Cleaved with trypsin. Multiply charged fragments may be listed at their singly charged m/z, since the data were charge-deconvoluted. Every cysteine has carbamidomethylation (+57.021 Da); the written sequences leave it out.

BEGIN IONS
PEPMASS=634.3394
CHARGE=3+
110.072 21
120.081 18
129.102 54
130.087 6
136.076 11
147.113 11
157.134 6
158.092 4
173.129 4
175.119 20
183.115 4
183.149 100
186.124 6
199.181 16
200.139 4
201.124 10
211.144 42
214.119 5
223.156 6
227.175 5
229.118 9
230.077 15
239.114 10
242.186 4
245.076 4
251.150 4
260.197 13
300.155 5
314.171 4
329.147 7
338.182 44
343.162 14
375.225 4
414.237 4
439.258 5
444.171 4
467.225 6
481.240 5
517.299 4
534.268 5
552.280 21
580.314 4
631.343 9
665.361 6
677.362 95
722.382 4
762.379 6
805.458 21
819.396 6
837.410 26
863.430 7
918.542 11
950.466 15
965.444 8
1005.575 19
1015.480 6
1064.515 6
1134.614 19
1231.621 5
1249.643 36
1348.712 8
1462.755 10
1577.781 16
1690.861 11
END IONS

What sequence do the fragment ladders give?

The precursor at m/z 634.3394 with charge 3+ has a neutral mass of 1899.996 Da.

The y-ion series, read from the C-terminus, with a start of 19.018 (water plus a proton):
y1 175.119: +156.101 = R
y2 338.182: +163.063 = Y
y3 467.225: +129.043 = E
y4 580.314: +113.089 = L/I
y5 677.362: +97.048 = P
y6 805.458: +128.096 = K
y7 918.542: +113.084 = L/I
y8 1005.575: +87.033 = S
y9 1134.614: +129.039 = E
y10 1249.643: +115.029 = D
y11 1348.712: +99.069 = V
y12 1462.755: +114.043 = N
y13 1577.781: +115.026 = D
y14 1690.861: +113.080 = L/I
Going from the last y ion to the whole peptide (MH+): 210.14 = a gap that could be L/I + P

b ions, from the N-terminus, starting at a proton (1.007):
b2 211.144: +210.137 = a gap that could be L/I + P
b4 439.258: +228.114 = a gap that could be D + L/I, or E + V

Sequence with mass gaps: <gap 210.137>LDNVDESLKPLEYR. Leu and Ile weigh the same, so both are written L.

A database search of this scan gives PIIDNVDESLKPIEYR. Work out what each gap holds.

Gap 210.137 -> PI (210.137)
Total: 1899.994 Da calculated, 1899.996 Da from the precursor.

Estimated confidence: secure, 99%
Fragment matches: 136.076 is imm. Y | 158.092 is y1-17 | 173.129 is internal SL-28 | 175.119 is y1 | 183.115 is internal SL-18 | 183.149 is a2 | 186.124 is internal NV-28 | 199.181 is internal II-28 | 201.124 is internal SL | 211.144 is b2 | 214.119 is internal NV | 227.175 is internal II | 229.118 is internal ID | 230.077 is internal DN | 242.186 is internal LK | 245.076 is internal DE | 329.147 is internal DNV | 338.182 is y2 | 343.162 is internal IDN | 439.258 is b4 | 444.171 is internal DNVD | 467.225 is y3 | 580.314 is y4 | 677.362 is y5 | 805.458 is y6 | 918.542 is y7 | 1005.575 is y8 | 1134.614 is y9 | 1249.643 is y10 | 1348.712 is y11 | 1462.755 is y12 | 1577.781 is y13 | 1690.861 is y14